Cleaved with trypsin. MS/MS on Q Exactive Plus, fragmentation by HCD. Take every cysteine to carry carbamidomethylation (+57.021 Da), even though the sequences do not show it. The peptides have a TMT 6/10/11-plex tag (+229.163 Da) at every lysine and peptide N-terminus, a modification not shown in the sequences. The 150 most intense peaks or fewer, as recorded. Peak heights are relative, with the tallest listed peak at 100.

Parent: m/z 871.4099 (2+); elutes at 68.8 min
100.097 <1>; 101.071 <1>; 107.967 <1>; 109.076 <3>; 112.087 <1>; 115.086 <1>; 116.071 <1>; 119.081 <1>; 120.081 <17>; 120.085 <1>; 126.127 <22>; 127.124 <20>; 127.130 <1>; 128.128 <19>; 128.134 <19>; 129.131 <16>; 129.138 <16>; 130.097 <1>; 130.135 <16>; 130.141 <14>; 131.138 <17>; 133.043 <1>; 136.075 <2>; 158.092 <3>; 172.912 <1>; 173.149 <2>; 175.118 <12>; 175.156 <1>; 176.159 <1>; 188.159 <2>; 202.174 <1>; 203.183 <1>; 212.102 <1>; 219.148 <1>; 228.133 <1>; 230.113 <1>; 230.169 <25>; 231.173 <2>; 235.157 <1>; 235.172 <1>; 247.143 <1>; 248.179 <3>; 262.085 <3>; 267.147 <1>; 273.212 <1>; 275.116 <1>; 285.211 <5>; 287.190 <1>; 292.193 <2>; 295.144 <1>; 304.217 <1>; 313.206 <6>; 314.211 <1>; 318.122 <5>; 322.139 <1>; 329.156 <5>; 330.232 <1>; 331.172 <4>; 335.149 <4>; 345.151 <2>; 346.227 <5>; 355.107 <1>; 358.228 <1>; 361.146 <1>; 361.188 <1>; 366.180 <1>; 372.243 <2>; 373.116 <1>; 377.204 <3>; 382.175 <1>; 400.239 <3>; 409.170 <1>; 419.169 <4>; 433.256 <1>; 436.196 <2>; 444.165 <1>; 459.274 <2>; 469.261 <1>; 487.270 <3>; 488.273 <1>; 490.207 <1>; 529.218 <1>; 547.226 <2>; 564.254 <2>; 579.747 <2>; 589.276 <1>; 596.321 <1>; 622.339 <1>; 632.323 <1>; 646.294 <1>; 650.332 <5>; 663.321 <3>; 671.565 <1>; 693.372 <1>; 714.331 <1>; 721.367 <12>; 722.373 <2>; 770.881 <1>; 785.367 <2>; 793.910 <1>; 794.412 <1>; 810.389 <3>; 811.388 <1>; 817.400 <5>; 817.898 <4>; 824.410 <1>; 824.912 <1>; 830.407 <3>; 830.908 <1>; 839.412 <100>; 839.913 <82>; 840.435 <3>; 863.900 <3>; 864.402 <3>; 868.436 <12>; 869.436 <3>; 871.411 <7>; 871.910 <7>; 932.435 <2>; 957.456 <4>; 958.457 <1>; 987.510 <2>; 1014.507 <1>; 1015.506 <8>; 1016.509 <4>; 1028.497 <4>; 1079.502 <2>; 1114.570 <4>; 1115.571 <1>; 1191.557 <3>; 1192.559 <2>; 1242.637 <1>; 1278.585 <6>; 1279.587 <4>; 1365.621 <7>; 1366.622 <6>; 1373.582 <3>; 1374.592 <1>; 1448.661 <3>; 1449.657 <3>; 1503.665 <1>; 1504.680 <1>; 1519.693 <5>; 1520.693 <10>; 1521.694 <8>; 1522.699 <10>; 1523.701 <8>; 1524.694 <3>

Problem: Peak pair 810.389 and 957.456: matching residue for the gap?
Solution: Spacing 147.067 -> phenylalanine (F), residue mass 147.068.

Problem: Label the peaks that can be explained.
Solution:
y1 +R	175.118
y2 +C	335.149
y3 +T	436.196
y4 +Q	564.254
y5 +V	663.321
y6 +F	810.389
y7 +F	957.456
y8 +A	1028.497
y9 +Y	1191.557
y10 +S	1278.585
y11 +S	1365.621
b1 +M(ox)	377.204
b4 +SSY	714.331
b5 +A	785.367
b6 +F	932.435
b7 +F	1079.502
y1-NH3	158.092
y2-NH3	318.122
y3-NH3	419.169
y4-NH3	547.226
y5-NH3	646.294
b2-CH4SO	400.239
b3-CH4SO	487.270
b4-CH4SO	650.332
b5-CH4SO	721.367
b6-CH4SO	868.436
b7-CH4SO	1015.506
b8-CH4SO	1114.570
b9-CH4SO	1242.637
precursor-CH4SO 2+	839.412
precursor 2+	871.411
int SYA	322.139
int AFF	366.180
int YAF	382.175
int SSYA	409.170
Imm-Q	101.071
Imm-R-NH3	112.087
Imm-F	120.081
Imm-C(cam)	133.043
Imm-Y	136.075
whole tag	230.169
reporter	126.127
reporter	127.124
reporter	127.130
reporter	128.128
reporter	128.134
reporter	129.131
reporter	129.138
reporter	130.135
reporter	130.141
reporter	131.138
whole tag 13C	231.173
b3-CH4SO 13C	488.273
b5-CH4SO 13C	722.373
y6 13C	811.388
precursor-CH4SO 2+ 13C	839.913
b6-CH4SO 13C	869.436
precursor 2+ 13C	871.910
y7 13C	958.457
b7-CH4SO 13C	1016.509
b8-CH4SO 13C	1115.571
y9 13C	1192.559
y10 13C	1279.587
y11 13C	1366.622

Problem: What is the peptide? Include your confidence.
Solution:
#1 M(ox)SSYAFFVQTCR (99%)

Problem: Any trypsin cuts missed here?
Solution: The peptide contains none.

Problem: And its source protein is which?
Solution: High mobility group protein B1 (Hmgb1, P63158), residues 13 to 24; number of other genes with the same peptide: 1.

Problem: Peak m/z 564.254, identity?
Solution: m/z 564.254: y4, the last 4 residues (QTCR), charge 1+.